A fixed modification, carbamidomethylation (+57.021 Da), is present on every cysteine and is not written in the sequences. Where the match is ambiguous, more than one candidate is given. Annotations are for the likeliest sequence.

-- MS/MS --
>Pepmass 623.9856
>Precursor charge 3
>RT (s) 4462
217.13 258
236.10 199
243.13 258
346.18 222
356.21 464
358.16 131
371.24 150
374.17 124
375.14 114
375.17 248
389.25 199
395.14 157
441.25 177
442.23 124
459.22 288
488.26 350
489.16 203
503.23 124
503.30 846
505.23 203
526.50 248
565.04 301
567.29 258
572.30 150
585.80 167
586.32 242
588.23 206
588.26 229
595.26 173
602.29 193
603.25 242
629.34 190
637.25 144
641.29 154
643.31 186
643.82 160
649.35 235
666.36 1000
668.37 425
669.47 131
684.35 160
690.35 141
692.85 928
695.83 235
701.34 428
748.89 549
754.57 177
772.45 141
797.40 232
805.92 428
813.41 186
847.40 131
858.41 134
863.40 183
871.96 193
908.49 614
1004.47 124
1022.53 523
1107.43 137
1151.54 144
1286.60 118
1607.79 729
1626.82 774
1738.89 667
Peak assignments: 217.13 -> a2, 346.18 -> a3, 374.17 -> b3, 389.25 -> y4, 503.30 -> y5, 586.32 -> b5, 666.36 -> y6, 701.34 -> b6, 748.89 -> y13 2+, 813.41 -> y14 2+, 908.49 -> y8, 1022.53 -> y9, 1607.79 -> y14-H2O, 1738.89 -> y15
Rank 1: MIELVDFNELYNGGKK
How sure: 0.99
PTMs: none
Formula: C84H132N20O26S
Theoretical neutral mass: 1868.9342 Da
Mass error: +0.4 ppm
Share of listed intensity explained: 37%
Cleavages seen: 10 of 15
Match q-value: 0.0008
Protein: Large ribosomal subunit protein bL17 (rplQ, A5FN14)
Species: Flavobacterium johnsoniae
Cleavage: one end was not made by the enzyme
Stretches of unproven order: L4-V5, E9-L10, G13-K16

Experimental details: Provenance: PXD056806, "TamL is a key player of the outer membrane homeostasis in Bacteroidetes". Organism: Flavobacterium johnsoniae. Sample conditions: medium: CYE medium. Enzyme: trypsin. Instrument: timsTOF Pro.